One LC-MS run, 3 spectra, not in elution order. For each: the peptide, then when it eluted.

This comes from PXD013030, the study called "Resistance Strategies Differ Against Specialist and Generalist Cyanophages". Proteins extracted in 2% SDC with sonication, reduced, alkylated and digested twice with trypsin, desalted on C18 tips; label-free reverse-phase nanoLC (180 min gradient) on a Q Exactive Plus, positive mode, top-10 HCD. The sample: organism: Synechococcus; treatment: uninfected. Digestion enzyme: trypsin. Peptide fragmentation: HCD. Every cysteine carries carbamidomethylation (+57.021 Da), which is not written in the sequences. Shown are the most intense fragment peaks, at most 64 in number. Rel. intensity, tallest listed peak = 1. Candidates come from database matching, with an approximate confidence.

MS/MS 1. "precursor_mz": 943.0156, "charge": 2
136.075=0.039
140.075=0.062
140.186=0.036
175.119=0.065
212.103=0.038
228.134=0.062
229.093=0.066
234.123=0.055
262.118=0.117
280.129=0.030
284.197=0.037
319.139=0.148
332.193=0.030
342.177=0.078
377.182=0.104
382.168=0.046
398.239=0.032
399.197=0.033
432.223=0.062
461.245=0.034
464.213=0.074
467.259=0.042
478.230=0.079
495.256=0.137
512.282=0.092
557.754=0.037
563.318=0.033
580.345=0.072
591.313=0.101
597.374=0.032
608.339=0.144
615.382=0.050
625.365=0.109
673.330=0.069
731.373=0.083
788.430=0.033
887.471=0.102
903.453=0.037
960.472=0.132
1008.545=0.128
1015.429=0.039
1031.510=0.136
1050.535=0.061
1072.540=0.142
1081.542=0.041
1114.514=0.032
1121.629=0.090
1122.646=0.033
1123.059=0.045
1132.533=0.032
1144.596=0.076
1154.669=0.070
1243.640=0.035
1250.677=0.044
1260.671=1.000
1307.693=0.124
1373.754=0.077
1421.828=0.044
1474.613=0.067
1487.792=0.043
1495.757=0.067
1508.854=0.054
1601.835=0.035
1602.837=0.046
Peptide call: GLINNLPLYRPGISPNF
Confidence in the match: 99%
Ions assigned: 280.13 [y2], 377.18 [y3], 464.21 [y4], 731.37 [y7], 887.47 [y8], 1050.54 [y9], 1260.67 [y11], 1373.75 [y12], 1487.79 [y13], 1601.84 [y14], 284.20 [b3], 398.24 [b4], 512.28 [b5], 625.37 [b6], 1154.67 [b10], 1421.83 [b13], 1508.85 [b14], 262.12 [y2-H2O], 1243.64 [y11-NH3], 495.26 [b5-NH3], 608.34 [b6-NH3], 597.37 [a6], 212.10 [int(PN)], 228.13 [int(IN)], 229.09 [int(NN)], 342.18 [int(INN)], 136.08 [imm Y], 1602.84 [y14 M+1]
RT: 210.3 min

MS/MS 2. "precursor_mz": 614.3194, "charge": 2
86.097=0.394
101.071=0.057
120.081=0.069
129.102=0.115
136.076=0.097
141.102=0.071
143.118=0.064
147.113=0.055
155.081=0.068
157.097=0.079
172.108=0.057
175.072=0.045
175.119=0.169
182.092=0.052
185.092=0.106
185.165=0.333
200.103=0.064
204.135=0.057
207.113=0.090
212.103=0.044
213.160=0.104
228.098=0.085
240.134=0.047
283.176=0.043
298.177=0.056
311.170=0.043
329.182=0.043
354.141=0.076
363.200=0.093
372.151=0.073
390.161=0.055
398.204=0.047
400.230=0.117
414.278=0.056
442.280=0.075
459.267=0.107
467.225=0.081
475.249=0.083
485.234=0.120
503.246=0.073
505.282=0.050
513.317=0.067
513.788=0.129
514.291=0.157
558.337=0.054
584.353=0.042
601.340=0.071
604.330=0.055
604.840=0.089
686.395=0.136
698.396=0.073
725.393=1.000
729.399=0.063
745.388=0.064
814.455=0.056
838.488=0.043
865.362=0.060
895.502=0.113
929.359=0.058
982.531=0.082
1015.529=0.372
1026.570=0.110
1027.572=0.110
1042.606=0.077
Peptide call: SSASGLPVQ(deam)PQR
Confidence in the match: 90%
Other candidates: SSASGLPVQPQ(deam)R 5%
Ions assigned for the first candidate: 175.12 [y1], 400.23 [y3], 725.39 [y6], 363.20 [y6^2], 895.50 [y8], 982.53 [y9], 175.07 [b2], 390.16 [b5], 503.25 [b6], 228.10 [b3-H2O], 372.15 [b5-H2O], 485.23 [b6-H2O], 475.25 [a6], 329.18 [int(ASGL)], 86.10 [imm L/I], 101.07 [imm Q]
RT: 79.5 min

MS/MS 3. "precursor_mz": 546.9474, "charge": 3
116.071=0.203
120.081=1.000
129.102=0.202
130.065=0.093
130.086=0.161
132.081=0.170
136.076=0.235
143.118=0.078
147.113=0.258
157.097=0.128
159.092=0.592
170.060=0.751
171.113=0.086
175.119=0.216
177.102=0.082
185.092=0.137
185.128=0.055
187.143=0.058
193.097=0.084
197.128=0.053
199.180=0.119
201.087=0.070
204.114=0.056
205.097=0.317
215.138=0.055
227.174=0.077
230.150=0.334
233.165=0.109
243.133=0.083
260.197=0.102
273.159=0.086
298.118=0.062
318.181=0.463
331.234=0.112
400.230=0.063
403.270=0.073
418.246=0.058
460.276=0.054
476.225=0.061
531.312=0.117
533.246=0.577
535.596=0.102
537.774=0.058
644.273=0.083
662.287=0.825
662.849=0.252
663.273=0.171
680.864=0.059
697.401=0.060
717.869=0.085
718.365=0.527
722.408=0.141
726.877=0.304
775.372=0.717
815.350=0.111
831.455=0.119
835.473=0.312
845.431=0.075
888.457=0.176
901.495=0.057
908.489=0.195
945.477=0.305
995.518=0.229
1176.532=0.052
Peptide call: WQN(deam)RFEFVAEAIK
Confidence in the match: 90%
Ions assigned: 147.11 [y1], 260.20 [y2], 331.23 [y3], 460.28 [y4], 531.31 [y5], 662.85 [y11^2], 726.88 [y12^2], 129.10 [y1-H2O], 130.09 [y1-NH3], 717.87 [y12-H2O^2], 718.37 [y12-NH3^2], 298.12 [b2-NH3], 318.18 [int(FVA)], 120.08 [imm F], 159.09 [imm W]
RT: 178.8 min